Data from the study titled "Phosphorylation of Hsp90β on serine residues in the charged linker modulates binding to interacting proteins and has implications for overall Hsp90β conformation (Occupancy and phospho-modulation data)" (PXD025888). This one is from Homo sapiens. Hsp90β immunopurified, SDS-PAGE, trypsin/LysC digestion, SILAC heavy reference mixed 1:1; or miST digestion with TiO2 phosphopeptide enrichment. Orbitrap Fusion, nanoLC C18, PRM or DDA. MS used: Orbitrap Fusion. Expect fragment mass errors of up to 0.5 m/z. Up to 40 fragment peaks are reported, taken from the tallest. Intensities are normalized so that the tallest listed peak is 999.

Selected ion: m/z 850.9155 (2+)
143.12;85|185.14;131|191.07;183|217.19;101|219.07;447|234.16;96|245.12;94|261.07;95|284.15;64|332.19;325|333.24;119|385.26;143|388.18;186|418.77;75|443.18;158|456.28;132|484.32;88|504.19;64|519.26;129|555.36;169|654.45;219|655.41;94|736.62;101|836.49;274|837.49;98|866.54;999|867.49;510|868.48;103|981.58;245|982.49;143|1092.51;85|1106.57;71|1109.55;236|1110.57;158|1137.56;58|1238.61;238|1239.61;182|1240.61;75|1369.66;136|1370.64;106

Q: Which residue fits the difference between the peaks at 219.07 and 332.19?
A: The gap amounts to 113.12; the matching residue is leucine or isoleucine (L/I) at residue mass 113.08.

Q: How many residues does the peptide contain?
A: Number of residues: 15.

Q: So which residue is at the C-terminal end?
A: Residue: arginine (R).

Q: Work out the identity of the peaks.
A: y1 185.14, y2 284.15, y3 385.26, y4 484.32, y5 555.36, y6 654.45, y8 866.54, y9 981.58, y10 1109.55, y11 1238.61, y12 1369.66, b2 219.07, b3 332.19, y10-NH3 1092.51, a2 191.07, y6 13C 655.41, y8 13C 867.49, y9 13C 982.49, y10 13C 1110.57, y11 13C 1239.61, y12 13C 1370.64

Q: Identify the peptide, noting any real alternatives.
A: SMLMEQDPDVAVTVR(+10.01)
Probability: 0.99
Alternatives: none in contention

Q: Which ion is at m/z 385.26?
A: The peak at m/z 385.26 is y3: the last 3 residues (TVR), charge 1+.

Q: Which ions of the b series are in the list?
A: b2 and b3.